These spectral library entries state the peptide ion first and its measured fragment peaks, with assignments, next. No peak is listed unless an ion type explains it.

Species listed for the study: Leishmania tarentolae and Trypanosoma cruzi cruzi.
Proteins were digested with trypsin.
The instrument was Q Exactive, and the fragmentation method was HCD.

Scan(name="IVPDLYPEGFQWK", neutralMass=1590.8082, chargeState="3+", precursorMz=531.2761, mzs=np.array([120.081,129.102,130.087,136.076,159.092,185.165,213.160,284.123,326.171,333.155,333.192,461.244,489.235,538.326,665.339,794.389,891.429]), intensities=np.array([77,46,8,85,13,100,32,11,75,8,18,13,19,7,14,9,37]), ion=["imm. F","y1-18","y1-17","imm. Y","imm. W","a2","b2","internal PEG","internal PDL","internal GFQ","y2","y3","internal PDLY","b5","y5","y6","y7"])
Posterior probability: 99%

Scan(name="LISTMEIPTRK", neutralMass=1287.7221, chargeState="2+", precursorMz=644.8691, mzs=np.array([104.053,129.102,161.093,171.076,189.087,199.181,201.124,227.175,233.096,261.091,296.197,314.207,362.138,374.175,397.245,437.745,449.171,484.290,501.315,531.785,588.326,614.399,675.340,743.442,874.483,975.530,1044.549,1045.535,1062.563,1175.648]), intensities=np.array([5,3,3,3,5,100,3,39,2,5,4,7,2,2,6,2,6,4,49,9,3,20,3,29,19,16,4,3,77,3]), ion=["imm. M","y1-18","internal ST-28","internal ST-18","internal ST","a2","internal IS","b2","internal TM","internal ME","b3-18","b3","internal TME","internal MEI","b4-18","y7^2","internal STME","y4-17","y4","y9^2","y10^2","y5","b6","y6","y7","y8","y9-18","y9-17","y9","y10"])
Posterior probability: 99%

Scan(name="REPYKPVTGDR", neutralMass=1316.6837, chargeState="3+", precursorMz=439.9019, mzs=np.array([112.088,136.076,157.109,158.092,169.134,175.119,197.129,233.129,258.156,261.123,269.125,286.151,292.166,322.672,347.167,383.205,389.219,431.187,448.215,518.272,546.268,547.282,563.293,626.327,644.337,657.334,674.363]), intensities=np.array([6,15,8,4,66,36,20,5,4,5,12,28,4,10,12,8,3,5,100,61,59,53,20,4,99,10,64]), ion=["imm. R-17","imm. Y","y1-18","y1-17","internal PV-28","y1","internal PV","internal PY-28","a2","internal PY","b2-17","b2","internal YK","y6^2","y3","b3","internal PYK","y4-17","y4","a4","b4","y5","b10-18^2","y6-18","y6","b5-17","b5"])
Posterior probability: 99%

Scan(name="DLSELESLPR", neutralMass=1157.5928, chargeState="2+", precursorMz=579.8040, mzs=np.array([86.097,88.040,102.055,175.119,183.149,189.087,199.071,201.123,211.108,211.144,215.139,217.082,229.118,243.133,255.145,272.171,298.140,312.156,316.150,330.166,385.255,427.182,445.193,459.211,472.288,540.266,583.320,601.331,714.414,825.447,843.457,912.479,930.489]), intensities=np.array([21,4,3,6,2,8,6,100,1,2,2,16,32,3,9,19,10,4,7,6,5,7,3,1,25,1,3,31,32,2,15,3,43]), ion=["imm. L/I","a1","imm. E","y1","internal LP-28","internal SE-28","internal SE-18","a2","b2-18","internal LP","internal EL-28","internal SE","b2","internal EL","y2-17","y2","b3-18","internal LSE-18","b3","internal LSE","y3","b4-18","b4","internal SELE","y4","b5-18","y5-18","y5","y6","y7-18","y7","y8-18","y8"])
Posterior probability: 99%